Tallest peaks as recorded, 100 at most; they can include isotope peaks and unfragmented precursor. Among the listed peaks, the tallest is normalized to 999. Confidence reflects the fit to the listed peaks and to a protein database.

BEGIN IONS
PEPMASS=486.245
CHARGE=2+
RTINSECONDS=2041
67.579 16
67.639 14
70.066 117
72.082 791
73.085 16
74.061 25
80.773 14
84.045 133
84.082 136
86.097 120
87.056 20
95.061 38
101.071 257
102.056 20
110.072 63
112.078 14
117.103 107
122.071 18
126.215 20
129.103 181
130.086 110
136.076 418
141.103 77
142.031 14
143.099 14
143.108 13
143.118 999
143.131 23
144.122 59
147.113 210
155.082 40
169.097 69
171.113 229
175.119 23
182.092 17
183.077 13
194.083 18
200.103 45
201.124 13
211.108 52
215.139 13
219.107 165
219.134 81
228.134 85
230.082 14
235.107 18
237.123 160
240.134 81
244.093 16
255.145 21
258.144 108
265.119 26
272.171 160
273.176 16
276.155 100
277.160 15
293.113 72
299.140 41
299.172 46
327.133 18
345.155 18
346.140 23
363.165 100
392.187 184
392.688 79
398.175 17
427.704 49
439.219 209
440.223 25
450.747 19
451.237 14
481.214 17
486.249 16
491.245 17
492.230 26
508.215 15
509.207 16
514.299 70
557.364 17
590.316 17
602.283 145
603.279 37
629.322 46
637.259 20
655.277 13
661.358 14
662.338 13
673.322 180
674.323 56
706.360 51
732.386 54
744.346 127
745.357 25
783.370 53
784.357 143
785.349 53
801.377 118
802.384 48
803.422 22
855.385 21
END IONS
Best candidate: AVQAYYEK (0.99)
Modified residues: none; Formula: C45H66N10O14; Theoretical neutral mass: 970.4760 Da; Intensity explained: 68%; Bond coverage: 6 of 7; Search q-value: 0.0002; Protein match: Trehalose 6-phosphate phosphatase (Tppl, Q9VM18); Position in protein: 265-272; Organism: Drosophila melanogaster; Neutral mass: 970.475 Da; Order not fixed by the main ion series: A1-V2
Peak assignments:
147.113	y1
276.155	y2
439.219	y3
602.283	y4
673.322	y5
801.377	y6
171.113	b2
299.172	b3
129.103	y1-H2O
130.086	y1-NH3
258.144	y2-H2O
783.370	y6-H2O
784.357	y6-NH3
392.187	y6-H2O(2+)
143.118	a2
486.249	prec(2+)
200.103	int. QA
228.134	int. VQ
235.107	int. AY
265.119	int. YE-CO
293.113	int. YE
299.140	int. YY-CO
327.133	int. YY
363.165	int. QAY
72.082	imm. V
84.045	imm. E-H2O
84.082	imm. K-NH3
101.071	imm. Q
102.056	imm. E
136.076	imm. Y
73.085	imm. V+i
144.122	a2+i
277.160	y2+i
392.688	y6-H2O(2+)+i
440.223	y3+i
674.323	y5+i
802.384	y6+i

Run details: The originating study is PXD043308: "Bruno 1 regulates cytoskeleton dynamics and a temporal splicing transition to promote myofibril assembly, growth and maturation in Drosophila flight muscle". Source organism: Drosophila melanogaster. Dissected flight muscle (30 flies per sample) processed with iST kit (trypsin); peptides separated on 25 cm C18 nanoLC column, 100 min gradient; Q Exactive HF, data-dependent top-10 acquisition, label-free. The sample: material: flight muscle. The protease here was trypsin. Fragmentation was carried out by HCD, with Q Exactive HF as the instrument.